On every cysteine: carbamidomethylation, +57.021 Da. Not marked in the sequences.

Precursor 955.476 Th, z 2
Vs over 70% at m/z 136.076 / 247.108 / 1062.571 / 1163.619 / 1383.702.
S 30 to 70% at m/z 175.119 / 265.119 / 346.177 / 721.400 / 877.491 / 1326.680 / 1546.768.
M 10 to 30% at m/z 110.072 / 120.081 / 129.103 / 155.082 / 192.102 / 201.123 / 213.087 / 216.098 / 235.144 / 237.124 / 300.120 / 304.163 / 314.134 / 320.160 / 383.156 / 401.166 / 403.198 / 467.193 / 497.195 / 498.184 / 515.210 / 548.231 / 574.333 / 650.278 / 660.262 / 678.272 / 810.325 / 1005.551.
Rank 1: YTVYGYTGQGVFSNVVR [0.99]
Molecular formula: C88H128N22O26 | Calculated monoisotopic mass: 1908.9370 Da | Intensity explained: 72% | Backbone bonds with an ion: 11 of 16 | Order not shown by the fragments: Y1-T2, G10-V11, S13-V16
Fragment annotation: Imm-F 120.081; Imm-Y 136.076; y1 175.119; int TV 201.123; a2 237.124; b2-18 247.108; b2 265.119; int VYG 320.160; b3-18 346.177; y5 574.333; y6 721.400; y8 877.491; y9 1005.551; y10 1062.571; y11 1163.619; y12 1326.680; y13 1383.702; y14 1546.768

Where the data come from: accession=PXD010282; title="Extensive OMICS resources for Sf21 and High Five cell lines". Species listed for the study: Spodoptera frugiperda and Trichoplusia ni. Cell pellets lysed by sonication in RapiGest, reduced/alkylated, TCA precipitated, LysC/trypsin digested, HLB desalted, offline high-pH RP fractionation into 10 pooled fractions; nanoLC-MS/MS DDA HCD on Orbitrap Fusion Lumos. Sample details: strain: Sf21; material: cells; extract: tryptic peptides, high pH reversed-phase prefractionated; method: MaxQuant Andromeda peak list, HCD FTMS. enzyme=trypsin. The peak lists were processed by MaxQuant, which moves fragments of known charge to their 1+ m/z.